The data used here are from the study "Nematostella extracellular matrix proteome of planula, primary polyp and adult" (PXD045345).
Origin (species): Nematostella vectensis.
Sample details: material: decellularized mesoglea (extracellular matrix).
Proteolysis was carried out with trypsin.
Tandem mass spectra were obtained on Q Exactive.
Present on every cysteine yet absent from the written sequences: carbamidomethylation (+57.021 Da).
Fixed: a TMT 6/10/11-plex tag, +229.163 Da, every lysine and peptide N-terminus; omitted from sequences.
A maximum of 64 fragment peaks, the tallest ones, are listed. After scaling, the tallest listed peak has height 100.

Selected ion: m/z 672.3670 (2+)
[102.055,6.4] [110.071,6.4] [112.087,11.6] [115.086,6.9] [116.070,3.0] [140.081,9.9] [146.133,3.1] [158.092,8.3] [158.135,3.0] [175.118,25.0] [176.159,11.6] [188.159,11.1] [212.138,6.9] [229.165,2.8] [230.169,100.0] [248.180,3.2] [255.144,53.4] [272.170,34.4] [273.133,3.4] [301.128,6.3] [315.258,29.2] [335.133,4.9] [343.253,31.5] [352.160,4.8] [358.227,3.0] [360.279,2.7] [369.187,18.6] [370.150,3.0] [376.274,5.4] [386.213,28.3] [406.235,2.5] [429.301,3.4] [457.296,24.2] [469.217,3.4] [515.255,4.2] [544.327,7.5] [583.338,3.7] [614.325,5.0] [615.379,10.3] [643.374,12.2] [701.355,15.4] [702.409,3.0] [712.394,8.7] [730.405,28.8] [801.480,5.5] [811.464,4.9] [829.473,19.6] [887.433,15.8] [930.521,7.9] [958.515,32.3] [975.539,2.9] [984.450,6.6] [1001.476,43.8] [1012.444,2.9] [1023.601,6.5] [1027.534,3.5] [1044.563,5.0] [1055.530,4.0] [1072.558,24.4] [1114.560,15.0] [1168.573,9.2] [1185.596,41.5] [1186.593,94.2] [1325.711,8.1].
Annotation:
175.118  y1 +R
272.170  y2 +P
386.213  y3 +N
515.255  y4 +E
614.325  y5 +V
701.355  y6 +S
887.433  y7 +W
1001.476  y8 +N
343.253  b1 +I
457.296  b2 +N
643.374  b3 +W
730.405  b4 +S
829.473  b5 +V
958.515  b6 +E
1072.558  b7 +N
158.092  y1-NH3
255.144  y2-NH3
369.187  y3-NH3
984.450  y8-NH3
712.394  b4-H2O
811.464  b5-H2O
1055.530  b7-NH3
315.258  a1
429.301  a2
615.379  a3
702.409  a4
801.480  a5
930.521  a6
1044.563  a7
273.133  NW-CO internal
301.128  NW internal
102.055  imm(E)
112.087  imm(R-NH3)
230.169  tag ion
Best match: INWSVENPR
Estimated probability: 0.99
Mods: only the fixed ones
Precursor mass error: -0.1 ppm
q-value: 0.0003
Residues the ladder does not order: none